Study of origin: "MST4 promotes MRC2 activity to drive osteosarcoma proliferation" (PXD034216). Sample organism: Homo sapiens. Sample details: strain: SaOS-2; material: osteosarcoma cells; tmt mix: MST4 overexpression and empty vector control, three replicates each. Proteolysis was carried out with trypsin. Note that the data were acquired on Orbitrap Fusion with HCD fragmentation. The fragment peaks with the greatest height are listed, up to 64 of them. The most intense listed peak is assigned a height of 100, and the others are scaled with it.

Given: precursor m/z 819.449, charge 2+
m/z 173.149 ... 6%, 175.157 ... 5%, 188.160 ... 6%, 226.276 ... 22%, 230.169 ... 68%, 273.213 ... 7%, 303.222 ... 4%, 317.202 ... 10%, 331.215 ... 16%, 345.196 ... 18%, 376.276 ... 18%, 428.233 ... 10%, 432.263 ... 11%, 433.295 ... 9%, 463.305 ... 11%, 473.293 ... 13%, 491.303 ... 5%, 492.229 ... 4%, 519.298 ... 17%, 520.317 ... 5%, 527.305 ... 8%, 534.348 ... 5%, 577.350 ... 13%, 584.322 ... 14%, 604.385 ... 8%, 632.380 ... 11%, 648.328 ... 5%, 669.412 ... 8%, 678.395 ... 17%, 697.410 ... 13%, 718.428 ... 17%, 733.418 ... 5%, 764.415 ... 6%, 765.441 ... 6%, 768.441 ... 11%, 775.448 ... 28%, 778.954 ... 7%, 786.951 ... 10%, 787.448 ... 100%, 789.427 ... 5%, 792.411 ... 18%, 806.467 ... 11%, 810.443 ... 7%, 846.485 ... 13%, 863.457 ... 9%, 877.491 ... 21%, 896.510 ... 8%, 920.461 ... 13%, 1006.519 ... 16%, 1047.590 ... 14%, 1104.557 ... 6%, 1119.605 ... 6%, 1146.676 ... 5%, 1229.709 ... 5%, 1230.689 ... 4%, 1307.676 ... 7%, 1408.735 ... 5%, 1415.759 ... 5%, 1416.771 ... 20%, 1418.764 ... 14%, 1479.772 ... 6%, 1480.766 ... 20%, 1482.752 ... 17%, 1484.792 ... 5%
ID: [+229.1629]-TTSLC[+57.0215]AGPSASK[+229.1629]
Match probability: 99%
Competing matches: none in contention
Mods: a TMT 6/10/11-plex tag on the N-terminus, carbamidomethylation on C5 and a TMT 6/10/11-plex tag on K12 | Theoretical neutral mass: 1636.8860 Da | Share of listed intensity explained: 39% | Backbone bonds with an ion: 10 of 11 | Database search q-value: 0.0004 | Protein match: Kanadaptin (SLC4A1AP, Q9BWU0) | Measured neutral mass: 1636.883 Da | Stretches of unproven order: P8-S9
Fragment ions:
  230.169 intact tag
  775.448 y6
  376.276 y1
  792.411 b5
  718.428 y5
  519.298 b3
  1006.519 y8
  331.215 b1
  920.461 b7
  846.485 y7
  463.305 y2
  432.263 b2
  632.380 b4
  863.457 b6
  604.385 a4
  810.443 p-H2O(2+)
  1307.676 y11
  1119.605 y9
  764.415 a5
  1104.557 b9
  491.303 a3
  534.348 y3
  303.222 a1